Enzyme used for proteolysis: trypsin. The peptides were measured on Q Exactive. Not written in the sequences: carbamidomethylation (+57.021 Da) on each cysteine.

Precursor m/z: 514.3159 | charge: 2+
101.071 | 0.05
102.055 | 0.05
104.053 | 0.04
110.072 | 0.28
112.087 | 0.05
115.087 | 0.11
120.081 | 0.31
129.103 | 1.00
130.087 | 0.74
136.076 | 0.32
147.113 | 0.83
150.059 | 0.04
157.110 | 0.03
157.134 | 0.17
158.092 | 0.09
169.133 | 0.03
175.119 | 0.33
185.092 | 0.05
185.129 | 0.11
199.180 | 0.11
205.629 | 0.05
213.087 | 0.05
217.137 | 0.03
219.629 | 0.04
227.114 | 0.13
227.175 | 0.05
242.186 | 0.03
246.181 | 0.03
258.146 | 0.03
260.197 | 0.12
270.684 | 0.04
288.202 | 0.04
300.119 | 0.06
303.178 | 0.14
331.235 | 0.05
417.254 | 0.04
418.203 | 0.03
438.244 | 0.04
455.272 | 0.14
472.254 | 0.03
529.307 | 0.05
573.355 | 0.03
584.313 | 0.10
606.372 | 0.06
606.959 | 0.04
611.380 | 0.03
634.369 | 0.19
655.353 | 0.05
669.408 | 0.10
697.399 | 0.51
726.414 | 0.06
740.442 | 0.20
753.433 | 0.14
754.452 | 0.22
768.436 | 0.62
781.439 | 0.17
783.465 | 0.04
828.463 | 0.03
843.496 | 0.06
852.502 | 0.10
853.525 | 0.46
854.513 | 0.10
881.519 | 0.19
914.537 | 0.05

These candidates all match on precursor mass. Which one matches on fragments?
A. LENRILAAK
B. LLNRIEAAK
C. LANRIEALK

LANRIEALK, choice C. b and y ions with a match: 3 for A, 4 for B and 11 for C.

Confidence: 99%
What each peak is:
m/z 147.113: y1
m/z 260.197: y2
m/z 331.235: y3
m/z 573.355: y5
m/z 843.496: y7
m/z 914.537: y8
m/z 185.129: b2
m/z 455.272: b4
m/z 697.399: b6
m/z 768.436: b7
m/z 881.519: b8
m/z 129.103: y1-H2O
m/z 130.087: y1-NH3
m/z 242.186: y2-H2O
m/z 438.244: b4-NH3
m/z 219.629: b4-NH3++
m/z 157.134: a2
m/z 669.408: a6
m/z 740.442: a7
m/z 853.525: a8
m/z 102.055: immonium E
m/z 112.087: immonium R-NH3